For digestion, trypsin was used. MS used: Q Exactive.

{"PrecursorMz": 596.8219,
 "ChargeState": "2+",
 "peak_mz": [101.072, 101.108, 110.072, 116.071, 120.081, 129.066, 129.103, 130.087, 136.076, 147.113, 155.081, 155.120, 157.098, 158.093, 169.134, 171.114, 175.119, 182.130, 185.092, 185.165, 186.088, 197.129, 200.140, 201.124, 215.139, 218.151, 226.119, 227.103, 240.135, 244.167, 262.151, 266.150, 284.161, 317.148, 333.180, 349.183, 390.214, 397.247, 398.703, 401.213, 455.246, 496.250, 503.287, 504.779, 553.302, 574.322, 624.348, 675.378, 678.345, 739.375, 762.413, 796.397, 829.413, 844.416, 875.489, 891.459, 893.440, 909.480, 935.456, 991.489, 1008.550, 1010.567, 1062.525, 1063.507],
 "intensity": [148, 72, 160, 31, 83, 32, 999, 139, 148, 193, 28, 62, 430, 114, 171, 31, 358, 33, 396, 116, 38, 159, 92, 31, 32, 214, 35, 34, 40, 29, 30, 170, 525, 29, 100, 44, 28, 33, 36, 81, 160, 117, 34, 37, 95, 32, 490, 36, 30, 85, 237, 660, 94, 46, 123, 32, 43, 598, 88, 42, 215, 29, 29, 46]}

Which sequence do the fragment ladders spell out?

The precursor, m/z 596.8219 with charge state 2+, has neutral mass 1191.629 Da.

y ions in order from the C-terminus, measured from water plus a proton (19.018):
y1 175.119: +156.101 = R
y2 262.151: +87.032 = S
y3 349.183: +87.032 = S
y4 496.250: +147.067 = F
y5 624.348: +128.098 = K
y6 739.375: +115.027 = D
y7 796.397: +57.022 = G
y8 909.480: +113.083 = L/I
y9 1008.550: +99.070 = V
The gap from the last y ion to the whole peptide (MH+) is 184.09, which corresponds to a gap, perhaps P + S

b series | from N-terminus | start H+ (1.007):
b2 185.092: +184.085 = a gap, perhaps P + S
b3 284.161: +99.069 = V
b4 397.247: +113.086 = L/I

Sequence with mass gaps: <184.085>VLGDKFSSR. L = Leu or Ile.

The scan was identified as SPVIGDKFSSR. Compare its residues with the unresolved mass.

SP weighs 184.085, for the gap of 184.085.
The peptide's calculated mass is 1191.625 Da.

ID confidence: secure
Ion assignments:
* 101.108 = imm(K)
* 120.081 = imm(F)
* 157.098 = a2
* 158.093 = y1-NH3
* 169.134 = int. PV-CO
* 171.114 = int. IG
* 175.119 = y1
* 185.092 = b2
* 197.129 = int. PV
* 262.151 = y2
* 266.150 = b3-H2O
* 284.161 = b3
* 349.183 = y3
* 397.247 = b4
* 398.703 = y7(2+)
* 455.246 = y8(2+)
* 496.250 = y4
* 504.779 = y9(2+)
* 553.302 = y10(2+)
* 624.348 = y5
* 739.375 = y6
* 796.397 = y7
* 891.459 = y8-H2O
* 909.480 = y8
* 1008.550 = y9